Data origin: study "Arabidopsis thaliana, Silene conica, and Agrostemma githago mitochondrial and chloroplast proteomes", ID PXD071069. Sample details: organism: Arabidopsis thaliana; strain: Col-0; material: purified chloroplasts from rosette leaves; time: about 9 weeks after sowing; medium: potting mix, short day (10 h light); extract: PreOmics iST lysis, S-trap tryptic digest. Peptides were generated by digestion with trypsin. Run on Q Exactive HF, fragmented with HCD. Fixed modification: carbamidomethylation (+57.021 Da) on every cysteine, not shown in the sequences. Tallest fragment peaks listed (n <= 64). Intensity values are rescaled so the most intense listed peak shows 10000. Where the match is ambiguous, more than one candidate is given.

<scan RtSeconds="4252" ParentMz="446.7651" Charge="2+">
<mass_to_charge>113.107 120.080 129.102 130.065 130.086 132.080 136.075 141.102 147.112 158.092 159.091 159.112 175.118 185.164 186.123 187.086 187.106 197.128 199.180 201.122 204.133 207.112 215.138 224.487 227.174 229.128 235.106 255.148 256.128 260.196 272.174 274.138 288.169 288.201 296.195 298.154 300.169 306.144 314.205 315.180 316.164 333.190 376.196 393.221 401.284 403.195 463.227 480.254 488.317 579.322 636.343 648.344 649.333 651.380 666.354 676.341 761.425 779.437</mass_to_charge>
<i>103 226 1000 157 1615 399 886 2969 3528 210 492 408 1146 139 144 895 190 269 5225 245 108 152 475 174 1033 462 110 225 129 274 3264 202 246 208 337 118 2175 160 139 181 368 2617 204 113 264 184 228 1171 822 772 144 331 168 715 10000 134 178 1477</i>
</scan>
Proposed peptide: IISVSFAR (99%)
PTMs: none | Elemental formula: C41H69N11O11 | Calculated monoisotopic mass: 891.5178 Da | Precursor mass error: -2.4 ppm | Explained intensity: 50% | Bond coverage: 6 of 7 | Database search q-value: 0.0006 | Precursor neutral mass: 891.516 Da
Annotation: 120.080 [Imm-F]; 158.092 [y(1)-NH3]; 159.112 [internal-SV-CO]; 175.118 [y(1)]; 187.106 [internal-SV]; 199.180 [a(2)]; 201.122 [internal-IS]; 207.112 [internal-SF-CO]; 227.174 [b(2)]; 229.128 [y(2)-NH3]; 235.106 [internal-SF]; 256.128 [internal-SVS-H2O]; 274.138 [internal-SVS]; 296.195 [b(3)-H2O]; 306.144 [internal-SFA]; 314.205 [b(3)]; 376.196 [y(3)-NH3]; 393.221 [y(3)]; 463.227 [y(4)-NH3]; 480.254 [y(4)]; 579.322 [y(5)]; 648.344 [y(6)-H2O]; 649.333 [y(6)-NH3]; 666.354 [y(6)]; 761.425 [y(7)-H2O]; 779.437 [y(7)]